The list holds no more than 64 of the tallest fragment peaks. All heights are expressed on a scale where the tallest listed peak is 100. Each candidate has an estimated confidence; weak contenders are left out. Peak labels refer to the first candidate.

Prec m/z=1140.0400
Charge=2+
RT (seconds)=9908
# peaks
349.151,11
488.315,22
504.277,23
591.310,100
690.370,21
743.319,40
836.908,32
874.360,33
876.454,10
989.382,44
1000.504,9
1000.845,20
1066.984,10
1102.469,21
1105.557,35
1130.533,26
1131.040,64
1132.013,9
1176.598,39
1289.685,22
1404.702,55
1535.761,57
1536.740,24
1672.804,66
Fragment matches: 504.277 = y5 | 591.310 = y6 | 690.370 = y7 | 876.454 = y8 | 1105.557 = y11 | 1176.598 = y12 | 1289.685 = y13 | 1404.702 = y14 | 1535.761 = y15 | 1672.804 = y16 | 836.908 = y16 2+ | 349.151 = b3 | 743.319 = b6 | 874.360 = b7 | 989.382 = b8 | 1102.469 = b9 | 1130.533 = parent-H2O 2+ | 1131.040 = parent-NH3 2+
Possible sequences:
1. AYNWAHMDIAGTAWVSGGKDK at M+1 (confidence 90%)
Theoretical neutral mass: 2277.0637 Da
Matched intensity: 88%
Bonds covered: 11 of 20
Neutral mass: 2278.065 Da (M+1 peak)
Residues the ladder does not order: A1-N3, W4-A5, G11-A13, G17-K21

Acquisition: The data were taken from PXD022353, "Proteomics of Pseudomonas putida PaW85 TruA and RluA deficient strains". The biological material was derived from Pseudomonas putida KT2440. Sample conditions: strain: PaW85 (KT2440 isogenic); material: whole cells; genotype: rluA deletion; medium: M9 glucose + casamino acids; time: mid-log phase. Digestion protease: trypsin. Spectrometer: LTQ Orbitrap XL.